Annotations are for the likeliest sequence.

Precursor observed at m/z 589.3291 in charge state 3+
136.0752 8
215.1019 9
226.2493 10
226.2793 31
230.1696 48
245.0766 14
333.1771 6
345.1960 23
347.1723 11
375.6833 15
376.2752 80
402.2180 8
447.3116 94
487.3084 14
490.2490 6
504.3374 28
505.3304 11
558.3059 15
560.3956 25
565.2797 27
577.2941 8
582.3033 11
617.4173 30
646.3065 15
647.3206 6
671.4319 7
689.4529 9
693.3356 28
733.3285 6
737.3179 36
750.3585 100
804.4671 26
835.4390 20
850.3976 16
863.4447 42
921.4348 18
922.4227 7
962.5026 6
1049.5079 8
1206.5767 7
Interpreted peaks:
y1 +K(+229.16)	376.2752
y2 +A	447.3116
y3 +L	560.3956
y5 +DE	804.4671
b1 +(+229.16)-N(+0.98)	345.1960
b2 +G	402.2180
b3 +Y	565.2797
b4 +Q	693.3356
b5 +G	750.3585
b6 +L	863.4447
b7 +V	962.5026
b9 +DE	1206.5767
y4-H2O	671.4319
b5-NH3	733.3285
int(VD)	215.1019
int(DE)	245.0766
immonium Y	136.0752
cleaved tag	230.1696
Proposed sequence: (+229.16)-N(+0.98)GYQGLVDELAK(+229.16)
Confidence: secure
Formula: C73[13C]8H130N16[15N]2O25
Calculated mass: 1764.9664 Da
Precursor error: -0.5 ppm
Taxon: Homo sapiens

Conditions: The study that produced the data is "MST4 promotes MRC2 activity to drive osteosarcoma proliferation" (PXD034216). Organism(s): Homo sapiens. Conditions of this sample: strain: SaOS-2; material: osteosarcoma cells; tmt mix: MST4 overexpression and empty vector control, three replicates each. The protein sample was treated with trypsin for digestion. The instrument was Orbitrap Fusion, and the fragmentation method was HCD.